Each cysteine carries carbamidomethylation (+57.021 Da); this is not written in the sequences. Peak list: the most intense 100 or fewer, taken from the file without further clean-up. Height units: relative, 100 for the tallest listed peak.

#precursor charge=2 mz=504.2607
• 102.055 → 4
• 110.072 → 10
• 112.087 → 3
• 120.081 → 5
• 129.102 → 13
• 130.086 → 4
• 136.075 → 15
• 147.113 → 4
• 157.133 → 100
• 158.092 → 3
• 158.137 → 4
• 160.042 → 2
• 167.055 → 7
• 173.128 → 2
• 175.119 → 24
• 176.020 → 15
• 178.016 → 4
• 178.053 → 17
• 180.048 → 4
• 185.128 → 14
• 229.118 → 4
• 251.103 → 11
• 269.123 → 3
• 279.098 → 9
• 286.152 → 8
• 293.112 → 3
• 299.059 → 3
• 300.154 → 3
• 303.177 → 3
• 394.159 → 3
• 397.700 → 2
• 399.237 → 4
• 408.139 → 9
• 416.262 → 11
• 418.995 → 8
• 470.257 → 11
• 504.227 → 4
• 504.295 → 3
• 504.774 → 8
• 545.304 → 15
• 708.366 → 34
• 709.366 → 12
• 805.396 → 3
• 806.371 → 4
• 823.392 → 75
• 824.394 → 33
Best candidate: AIDYEIQR - very high, 99%
Modified residues: none | Molecular formula: C44H70N12O15 | Error: -1.5 ppm | Intensity explained: 75% | Neutral mass: 1006.507 Da
Matched peaks: a2 157.133 | y6 823.392 | y5 708.366 | y6 isotope 824.394 | y1 175.119 | immonium Y 136.075 | y4 545.304 | b2 185.128 | y5 isotope 709.366 | y3 416.262 | int. DY-CO 251.103 | int. DYE 408.139 | int. DY 279.098 | y2-NH3 286.152 | immonium E 102.055 | a2 isotope 158.137 | y3-NH3 399.237 | y6-NH3 806.371 | int. ID 229.118 | y2 303.177 | b3 300.154 | int. YE 293.112 | y1-NH3 158.092 | immonium R-NH3 112.087

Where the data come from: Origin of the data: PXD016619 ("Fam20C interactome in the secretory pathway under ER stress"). The sample under study is from Homo sapiens. Digestion enzyme: trypsin. Spectra were recorded on Q Exactive using HCD fragmentation.